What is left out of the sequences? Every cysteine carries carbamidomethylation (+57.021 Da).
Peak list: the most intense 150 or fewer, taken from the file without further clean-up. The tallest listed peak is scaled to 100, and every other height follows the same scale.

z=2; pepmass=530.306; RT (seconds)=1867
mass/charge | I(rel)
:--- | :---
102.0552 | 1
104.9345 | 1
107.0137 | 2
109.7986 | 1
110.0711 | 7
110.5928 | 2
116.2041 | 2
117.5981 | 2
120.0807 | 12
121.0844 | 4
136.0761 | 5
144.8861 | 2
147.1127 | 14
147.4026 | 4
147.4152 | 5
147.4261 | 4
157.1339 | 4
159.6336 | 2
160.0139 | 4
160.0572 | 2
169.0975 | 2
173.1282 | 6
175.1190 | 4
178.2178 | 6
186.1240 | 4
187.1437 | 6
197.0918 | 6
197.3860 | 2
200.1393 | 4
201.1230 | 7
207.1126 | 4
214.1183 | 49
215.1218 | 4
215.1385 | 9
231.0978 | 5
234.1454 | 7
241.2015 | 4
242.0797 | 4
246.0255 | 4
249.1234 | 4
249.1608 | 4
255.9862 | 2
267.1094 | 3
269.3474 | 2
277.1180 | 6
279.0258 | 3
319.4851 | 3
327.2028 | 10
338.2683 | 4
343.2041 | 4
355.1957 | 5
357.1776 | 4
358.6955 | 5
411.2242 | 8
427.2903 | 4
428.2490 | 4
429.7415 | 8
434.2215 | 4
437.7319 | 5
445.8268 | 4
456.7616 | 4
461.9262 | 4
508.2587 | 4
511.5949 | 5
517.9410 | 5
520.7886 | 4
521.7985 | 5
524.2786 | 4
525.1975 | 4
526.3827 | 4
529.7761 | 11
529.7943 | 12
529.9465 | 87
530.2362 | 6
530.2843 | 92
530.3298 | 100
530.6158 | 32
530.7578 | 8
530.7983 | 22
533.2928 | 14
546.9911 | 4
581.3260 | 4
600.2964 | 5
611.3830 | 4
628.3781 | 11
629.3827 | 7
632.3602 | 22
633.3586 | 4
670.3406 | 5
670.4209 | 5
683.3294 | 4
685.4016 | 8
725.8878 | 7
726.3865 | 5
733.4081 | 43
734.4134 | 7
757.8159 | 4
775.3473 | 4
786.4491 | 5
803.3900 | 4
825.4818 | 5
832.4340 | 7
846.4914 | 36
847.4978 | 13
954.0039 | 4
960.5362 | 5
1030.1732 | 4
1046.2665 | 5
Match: VNITVVAESK
How sure: very high, 99%
Formula: C46H82N12O16
Calculated mass: 1058.5972 Da
Cleavages seen: 8 of 9
Residues whose order the peaks leave open: A7-E8
Fragment annotation: 102.0552 imm. E, 147.1127 y1, 173.1282 internal-TV-CO, 186.1240 a2, 187.1437 internal-IT-CO, 197.0918 b2-NH3, 201.1230 internal-TV, 214.1183 b2, 215.1218 b2 M+1, 215.1385 internal-IT, 234.1454 y2, 327.2028 b3, 358.6955 y7-NH3++, 411.2242 b4-NH3, 428.2490 b4, 434.2215 y4, 533.2928 y5, 632.3602 y6, 633.3586 y6 M+1, 733.4081 y7, 734.4134 y7 M+1, 846.4914 y8, 847.4978 y8 M+1, 960.5362 y9

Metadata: The sample: run type: standard. Fragmentation = HCD. Sample: chemically synthesised peptides.